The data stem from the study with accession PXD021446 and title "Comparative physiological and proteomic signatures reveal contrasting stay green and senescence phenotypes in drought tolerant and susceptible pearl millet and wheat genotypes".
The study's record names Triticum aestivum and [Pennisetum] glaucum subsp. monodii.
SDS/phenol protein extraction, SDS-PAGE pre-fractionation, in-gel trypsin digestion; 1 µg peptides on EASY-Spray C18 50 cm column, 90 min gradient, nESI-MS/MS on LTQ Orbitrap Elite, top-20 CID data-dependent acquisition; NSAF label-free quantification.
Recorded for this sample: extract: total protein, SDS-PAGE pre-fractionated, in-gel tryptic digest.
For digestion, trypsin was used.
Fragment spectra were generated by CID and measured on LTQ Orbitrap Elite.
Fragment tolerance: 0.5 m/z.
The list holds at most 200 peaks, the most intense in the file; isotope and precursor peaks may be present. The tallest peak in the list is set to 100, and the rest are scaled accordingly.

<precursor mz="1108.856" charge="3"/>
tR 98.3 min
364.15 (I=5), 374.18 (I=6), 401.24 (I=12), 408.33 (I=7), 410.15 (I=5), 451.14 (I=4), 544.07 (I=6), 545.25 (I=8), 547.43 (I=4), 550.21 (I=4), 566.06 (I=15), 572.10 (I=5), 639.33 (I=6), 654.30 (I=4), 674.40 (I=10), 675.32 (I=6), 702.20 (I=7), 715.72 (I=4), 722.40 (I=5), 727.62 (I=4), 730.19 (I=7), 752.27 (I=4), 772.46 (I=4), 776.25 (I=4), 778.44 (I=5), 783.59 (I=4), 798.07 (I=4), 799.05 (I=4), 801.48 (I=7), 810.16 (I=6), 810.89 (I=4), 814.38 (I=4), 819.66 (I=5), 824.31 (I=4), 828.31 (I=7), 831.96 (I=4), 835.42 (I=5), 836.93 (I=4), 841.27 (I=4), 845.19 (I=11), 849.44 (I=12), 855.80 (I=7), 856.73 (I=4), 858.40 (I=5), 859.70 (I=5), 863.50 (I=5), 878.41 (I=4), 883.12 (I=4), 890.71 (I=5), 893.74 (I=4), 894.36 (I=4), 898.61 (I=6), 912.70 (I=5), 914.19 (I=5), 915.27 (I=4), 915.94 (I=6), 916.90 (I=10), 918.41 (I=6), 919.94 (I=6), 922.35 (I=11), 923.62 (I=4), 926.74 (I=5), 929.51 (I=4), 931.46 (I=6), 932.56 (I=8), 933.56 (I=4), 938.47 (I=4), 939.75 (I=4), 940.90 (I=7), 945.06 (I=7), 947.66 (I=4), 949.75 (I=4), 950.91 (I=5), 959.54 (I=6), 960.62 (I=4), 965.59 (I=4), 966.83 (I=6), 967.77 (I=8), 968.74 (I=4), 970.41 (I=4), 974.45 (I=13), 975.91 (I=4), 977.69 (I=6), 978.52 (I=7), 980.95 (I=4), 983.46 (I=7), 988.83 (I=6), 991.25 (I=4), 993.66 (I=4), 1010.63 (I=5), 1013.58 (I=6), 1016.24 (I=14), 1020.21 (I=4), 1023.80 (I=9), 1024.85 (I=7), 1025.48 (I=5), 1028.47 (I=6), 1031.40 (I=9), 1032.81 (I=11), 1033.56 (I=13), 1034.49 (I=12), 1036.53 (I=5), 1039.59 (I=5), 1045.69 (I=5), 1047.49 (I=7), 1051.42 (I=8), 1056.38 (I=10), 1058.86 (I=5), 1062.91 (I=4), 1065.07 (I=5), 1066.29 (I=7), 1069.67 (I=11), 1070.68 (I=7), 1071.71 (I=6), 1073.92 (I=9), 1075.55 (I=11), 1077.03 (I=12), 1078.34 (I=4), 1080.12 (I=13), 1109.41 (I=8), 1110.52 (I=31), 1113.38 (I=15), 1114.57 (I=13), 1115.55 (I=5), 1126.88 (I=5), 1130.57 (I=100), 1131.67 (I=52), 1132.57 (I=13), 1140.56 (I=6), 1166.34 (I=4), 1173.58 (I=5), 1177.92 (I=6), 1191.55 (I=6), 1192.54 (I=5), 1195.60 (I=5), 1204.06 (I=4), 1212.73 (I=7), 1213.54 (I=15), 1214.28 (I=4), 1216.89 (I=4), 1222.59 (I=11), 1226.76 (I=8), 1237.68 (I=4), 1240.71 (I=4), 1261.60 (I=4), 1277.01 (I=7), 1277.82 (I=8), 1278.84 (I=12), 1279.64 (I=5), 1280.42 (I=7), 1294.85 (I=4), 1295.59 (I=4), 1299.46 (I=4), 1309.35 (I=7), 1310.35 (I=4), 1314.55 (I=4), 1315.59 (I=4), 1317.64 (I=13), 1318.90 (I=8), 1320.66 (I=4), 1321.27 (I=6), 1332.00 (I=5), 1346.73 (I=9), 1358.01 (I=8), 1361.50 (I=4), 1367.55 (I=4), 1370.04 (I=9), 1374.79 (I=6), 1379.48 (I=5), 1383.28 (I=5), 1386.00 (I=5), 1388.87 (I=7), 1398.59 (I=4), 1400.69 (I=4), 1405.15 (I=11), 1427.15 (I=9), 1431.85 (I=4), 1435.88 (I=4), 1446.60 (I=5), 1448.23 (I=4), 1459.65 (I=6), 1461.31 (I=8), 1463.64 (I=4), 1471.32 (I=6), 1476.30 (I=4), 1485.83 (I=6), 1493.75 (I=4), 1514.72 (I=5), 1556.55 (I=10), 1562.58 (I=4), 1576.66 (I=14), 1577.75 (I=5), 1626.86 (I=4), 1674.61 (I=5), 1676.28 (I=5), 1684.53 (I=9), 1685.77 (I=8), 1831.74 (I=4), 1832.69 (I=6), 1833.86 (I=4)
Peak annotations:
  364.15 b3
  401.24 y3
  550.21 b5
  566.06 y10 2+
  674.40 y6
  916.90 b16 2+
  932.56 y8
  933.56 y8 isotope
  1033.56 y9
  1051.42 b10-H2O
  1130.57 y10
  1131.67 y10 isotope
  1370.04 b24 2+
  1405.15 b25 2+
  1493.75 y13
  1831.74 b16
Best hit: ISYADVAHPDELDEEFDTFPTSK[Carbamyl]SADLIR
Probability: 0.40
Precursor neutral mass: 3323.546 Da